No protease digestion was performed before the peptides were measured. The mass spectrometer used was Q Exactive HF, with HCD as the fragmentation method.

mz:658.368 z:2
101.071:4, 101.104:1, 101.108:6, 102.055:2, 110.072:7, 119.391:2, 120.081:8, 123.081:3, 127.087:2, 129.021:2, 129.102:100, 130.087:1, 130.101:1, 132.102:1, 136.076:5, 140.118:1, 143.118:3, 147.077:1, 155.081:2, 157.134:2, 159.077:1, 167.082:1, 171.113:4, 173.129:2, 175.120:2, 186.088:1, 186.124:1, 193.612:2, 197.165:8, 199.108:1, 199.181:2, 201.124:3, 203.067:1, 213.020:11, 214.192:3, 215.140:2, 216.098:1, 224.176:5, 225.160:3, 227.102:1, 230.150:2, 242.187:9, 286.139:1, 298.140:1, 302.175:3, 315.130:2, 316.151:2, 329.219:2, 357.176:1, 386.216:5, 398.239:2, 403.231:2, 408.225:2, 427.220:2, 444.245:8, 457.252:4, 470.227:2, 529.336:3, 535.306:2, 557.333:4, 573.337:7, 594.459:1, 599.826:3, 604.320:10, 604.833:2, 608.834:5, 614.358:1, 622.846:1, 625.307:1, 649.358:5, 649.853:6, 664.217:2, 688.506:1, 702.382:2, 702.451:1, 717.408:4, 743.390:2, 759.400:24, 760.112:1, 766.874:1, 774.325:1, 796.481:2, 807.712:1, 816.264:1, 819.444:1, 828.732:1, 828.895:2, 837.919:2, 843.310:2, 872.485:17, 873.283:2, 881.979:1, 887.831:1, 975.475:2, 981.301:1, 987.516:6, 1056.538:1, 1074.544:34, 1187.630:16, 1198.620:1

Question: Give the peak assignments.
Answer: a1 101.108, immonium E 102.055, a2 214.192, b2-H2O 224.176, b2-NH3 225.160, b2 242.187, DIG internal 286.139, LSD-H2O internal 298.140, LSD internal 316.151, b3 329.219, IGEG internal 357.176, y3 403.231, b4-NH3 427.220, b4 444.245, b9^2 457.252, a5 529.336, b10^2 535.306, b5 557.333, y5 573.337, b11^2 599.826, b6 614.358, precursor-H2O^2 649.358, precursor-NH3^2 649.853, y6 702.382, b7 743.390, y7 759.400, y8 872.485, y9 987.516, y10-H2O 1056.538, y10 1074.544, y11 1187.630

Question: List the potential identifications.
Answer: KLSDIGEGIREV
Match probability: 0.99